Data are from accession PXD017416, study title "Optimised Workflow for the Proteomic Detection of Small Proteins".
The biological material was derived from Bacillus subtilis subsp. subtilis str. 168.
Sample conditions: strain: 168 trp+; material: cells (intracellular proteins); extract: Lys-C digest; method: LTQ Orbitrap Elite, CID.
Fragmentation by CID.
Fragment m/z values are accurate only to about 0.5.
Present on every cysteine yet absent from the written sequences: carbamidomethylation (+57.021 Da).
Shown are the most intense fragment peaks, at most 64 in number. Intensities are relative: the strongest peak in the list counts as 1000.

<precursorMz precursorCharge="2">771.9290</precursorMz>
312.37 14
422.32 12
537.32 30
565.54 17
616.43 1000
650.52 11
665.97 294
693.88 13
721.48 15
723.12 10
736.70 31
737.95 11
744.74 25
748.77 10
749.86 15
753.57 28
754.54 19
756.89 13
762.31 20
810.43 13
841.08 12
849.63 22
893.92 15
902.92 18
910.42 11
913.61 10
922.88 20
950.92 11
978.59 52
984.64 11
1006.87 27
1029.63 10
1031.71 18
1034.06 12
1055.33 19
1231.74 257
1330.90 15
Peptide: LVVPGVEQALDQFK, probability 99%
Mods: none
Elemental formula: C71H115N17O21
Precursor mass error: -1.2 ppm
Intensity explained: 80%
Backbone bonds with an ion: 7 of 13
From protein: Small, acid-soluble spore protein D (sspD, P04833)
Protein positions: 7-20
Organism: Bacillus subtilis
Peaks accounted for: 616.43 (y11²⁺) | 665.97 (y12²⁺) | 1231.74 (y11) | 978.59 (y8) | 537.32 (y4) | 1006.87 (b10) | 849.63 (y7) | 721.48 (y6) | 650.52 (y5)